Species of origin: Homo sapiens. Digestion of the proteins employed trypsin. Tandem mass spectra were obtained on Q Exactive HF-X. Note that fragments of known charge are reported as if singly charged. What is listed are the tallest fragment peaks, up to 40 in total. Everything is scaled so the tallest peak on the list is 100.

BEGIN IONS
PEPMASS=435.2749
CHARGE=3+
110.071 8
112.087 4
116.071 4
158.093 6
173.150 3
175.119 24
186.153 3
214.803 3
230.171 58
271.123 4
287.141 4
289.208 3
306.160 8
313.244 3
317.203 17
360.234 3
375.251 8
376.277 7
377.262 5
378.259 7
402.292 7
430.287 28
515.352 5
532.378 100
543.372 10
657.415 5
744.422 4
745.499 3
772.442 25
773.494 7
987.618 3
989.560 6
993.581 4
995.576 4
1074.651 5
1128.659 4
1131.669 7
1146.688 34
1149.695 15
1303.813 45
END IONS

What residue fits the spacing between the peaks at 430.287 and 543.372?
The spacing comes out at 113.085. That corresponds to leucine or isoleucine (L/I), residue mass 113.084.

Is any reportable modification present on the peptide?
Yes, modified as follows: a TMT 6/10/11-plex tag on the N-terminus and a TMT 6/10/11-plex tag on K6.

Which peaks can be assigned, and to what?
y1 +R (175.12) | y2 +K(tmt) (532.38) | y6 (987.62) | b1 +(tmt)-S (317.20) | b2 +L (430.29) | b3 +L (543.37) | b4 +N (657.42) | b5 +D (772.44) | y1-NH3 (158.09) | y2-NH3 (515.35) | y4-NH3 (744.42) | a1 (289.21) | a2 (402.29) | precursor (1303.81) | immonium R-NH3 (112.09) | cleaved tag (230.17)

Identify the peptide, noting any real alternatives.
(tmt)-SLLNDK(tmt)R (confidence 99%)

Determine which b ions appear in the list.
b1, b2, b3, b4 and b5.

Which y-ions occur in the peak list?
y1, y2 and y6.

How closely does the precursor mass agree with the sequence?
The m/z calculates to 435.2748, so the error is +0.3 ppm.